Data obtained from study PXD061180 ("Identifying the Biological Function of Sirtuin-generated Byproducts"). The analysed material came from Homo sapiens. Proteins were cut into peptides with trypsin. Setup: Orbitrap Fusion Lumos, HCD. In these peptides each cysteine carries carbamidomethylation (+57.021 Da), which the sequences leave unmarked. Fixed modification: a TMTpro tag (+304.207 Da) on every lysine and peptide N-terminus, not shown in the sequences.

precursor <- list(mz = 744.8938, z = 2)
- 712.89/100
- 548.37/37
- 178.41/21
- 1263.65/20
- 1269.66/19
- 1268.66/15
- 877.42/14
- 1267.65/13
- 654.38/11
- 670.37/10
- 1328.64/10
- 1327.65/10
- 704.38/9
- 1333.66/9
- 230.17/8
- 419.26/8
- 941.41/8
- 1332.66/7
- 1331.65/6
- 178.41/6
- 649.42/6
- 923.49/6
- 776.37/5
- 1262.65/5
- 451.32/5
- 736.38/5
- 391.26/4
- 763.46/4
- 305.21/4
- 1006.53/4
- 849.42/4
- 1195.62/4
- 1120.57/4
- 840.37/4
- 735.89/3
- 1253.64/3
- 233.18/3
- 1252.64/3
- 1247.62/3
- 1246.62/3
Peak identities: 451.32 is y1, 548.37 is y2, 649.42 is y3, 763.46 is y4, 923.49 is y5, 419.26 is b1, 840.37 is b4, 941.41 is b5, 1006.53 is y6-CH4SO, 776.37 is b4-CH4SO, 877.42 is b5-CH4SO, 391.26 is a1, 712.89 is precursor-CH4SO 2+, 735.89 is precursor-H2O 2+, 736.38 is precursor-NH3 2+, 305.21 is cleaved tag
ID: NM(+15.99)CNTPK, probability 99%
PTMs: oxidation on M2
Chemical formula: C49[13C]14H107N13[15N]4O19S2
Precursor mass error: +0.6 ppm
Backbone bonds with an ion: 6 of 6
Protein match: Zinc finger Ran-binding domain-containing protein 2 (ZRANB2, O95218)
Position in protein: 86-92
Species: Homo sapiens
Cleavage: one end was not made by the enzyme